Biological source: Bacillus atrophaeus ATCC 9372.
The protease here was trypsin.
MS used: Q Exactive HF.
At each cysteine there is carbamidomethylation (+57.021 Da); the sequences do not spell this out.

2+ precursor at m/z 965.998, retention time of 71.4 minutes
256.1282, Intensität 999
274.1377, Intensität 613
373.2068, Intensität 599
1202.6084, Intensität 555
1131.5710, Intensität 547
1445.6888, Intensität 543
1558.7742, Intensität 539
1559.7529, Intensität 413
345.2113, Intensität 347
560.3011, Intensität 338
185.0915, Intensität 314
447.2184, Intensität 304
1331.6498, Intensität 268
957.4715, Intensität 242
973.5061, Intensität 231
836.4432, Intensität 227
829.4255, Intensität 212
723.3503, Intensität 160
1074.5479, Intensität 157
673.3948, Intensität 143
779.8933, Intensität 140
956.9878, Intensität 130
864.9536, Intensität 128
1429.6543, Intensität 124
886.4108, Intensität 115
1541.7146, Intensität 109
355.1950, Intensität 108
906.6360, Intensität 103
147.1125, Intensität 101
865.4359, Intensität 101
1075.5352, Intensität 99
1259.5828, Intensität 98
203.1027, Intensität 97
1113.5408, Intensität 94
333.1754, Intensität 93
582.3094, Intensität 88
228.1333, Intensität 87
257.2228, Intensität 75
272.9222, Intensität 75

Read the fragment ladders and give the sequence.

The uncharged mass of the precursor at m/z 965.998 (2+) is 1929.981 Da.

For the y series, read from the C-terminus and start from water plus a proton (19.018):
y1 147.1125: +128.0947 = K
y ion 333.1754: +186.0629 = a gap that could be W, or A + D, or E + G
y ion 447.2184: +114.0430 = N
y ion 560.3011: +113.0827 = L/I
y ion 836.4432: +276.1421 = a gap that could be L/I + Y
y ion 973.5061: +137.0629 = H
y ion 1074.5479: +101.0418 = T
y ion 1131.5710: +57.0231 = G
y ion 1202.6084: +71.0374 = A
y ion 1331.6498: +129.0414 = E
y ion 1445.6888: +114.0390 = N
y ion 1558.7742: +113.0854 = L/I
From: last y ion; to: whole peptide (MH+); difference: 372.21 = an open gap

The b series goes from the N-terminus, and its starting value is a proton (1.007):
b2 203.1027: +202.0954 = a gap that could be A + M, or T + T
b3 274.1377: +71.0350 = A
b4 373.2068: +99.0691 = V

These steps get as far as <gap 202.0954>AVLNEAGTH<gap 276.1421>LN<gap 186.0629>K, leaving the gaps open. L is written for L/I.

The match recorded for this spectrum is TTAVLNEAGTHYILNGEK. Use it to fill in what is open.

202.0954 Da is TT, whose residues add up to 202.095.
276.1421 Da is YI, whose residues add up to 276.147.
186.0629 Da is GE, whose residues add up to 186.064.
Whole peptide: calculated 1929.980 Da, measured 1929.981.

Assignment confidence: almost certain, 99%
Ions assigned: y1 = 147.1125; b2-H2O = 185.0915; b2 = 203.1027; internal LN = 228.1333; b3-H2O = 256.1282; b3 = 274.1377; y3 = 333.1754; a4 = 345.2113; b4-H2O = 355.1950; b4 = 373.2068; y4 = 447.2184; y5 = 560.3011; y13++ = 723.3503; y14++ = 779.8933; y15++ = 829.4255; y7 = 836.4432; y16++ = 864.9536; precursor-H2O++ = 956.9878; precursor-NH3++ = 957.4715; y8 = 973.5061; y9 = 1074.5479; y10 = 1131.5710; y11 = 1202.6084; y12 = 1331.6498; y13 = 1445.6888; y14 = 1558.7742